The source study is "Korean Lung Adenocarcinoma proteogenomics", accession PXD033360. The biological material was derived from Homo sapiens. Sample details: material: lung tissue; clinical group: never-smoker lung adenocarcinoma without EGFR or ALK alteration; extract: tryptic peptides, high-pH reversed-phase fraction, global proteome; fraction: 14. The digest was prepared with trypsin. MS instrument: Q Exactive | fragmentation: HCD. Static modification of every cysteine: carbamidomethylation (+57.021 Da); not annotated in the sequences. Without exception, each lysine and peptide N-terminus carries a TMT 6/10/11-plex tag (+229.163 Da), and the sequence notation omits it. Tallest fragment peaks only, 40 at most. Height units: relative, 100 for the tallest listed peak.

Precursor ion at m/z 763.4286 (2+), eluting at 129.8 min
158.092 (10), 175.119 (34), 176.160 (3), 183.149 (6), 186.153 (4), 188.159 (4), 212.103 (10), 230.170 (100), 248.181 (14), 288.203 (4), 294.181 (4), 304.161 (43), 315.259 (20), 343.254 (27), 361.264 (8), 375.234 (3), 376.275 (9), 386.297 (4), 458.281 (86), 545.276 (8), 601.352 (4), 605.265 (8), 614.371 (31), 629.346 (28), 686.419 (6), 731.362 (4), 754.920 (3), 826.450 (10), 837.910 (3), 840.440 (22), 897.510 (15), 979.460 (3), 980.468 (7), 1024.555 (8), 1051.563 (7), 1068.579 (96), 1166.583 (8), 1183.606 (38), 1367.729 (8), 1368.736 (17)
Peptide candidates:
  IN[Deamidated]GNPNPITTVR [near certain, 99%]
Share of listed intensity explained: 70%; Bonds covered: 6 of 11; Source protein: Matrix-remodeling-associated protein 5 (MXRA5, Q9NR99); Precursor neutral mass: 1524.843 Da
Ions assigned: 175.119 [y1]; 375.234 [y3]; 686.419 [y6]; 897.510 [y8]; 1068.579 [y10]; 1183.606 [y11]; 343.254 [b1]; 458.281 [b2]; 629.346 [b4]; 840.440 [b6]; 158.092 [y1-NH3]; 1166.583 [y11-NH3]; 315.259 [a1]; 601.352 [a4]; 754.920 [precursor-NH3 2+]; 212.103 [NP internal]; 230.170 [intact tag]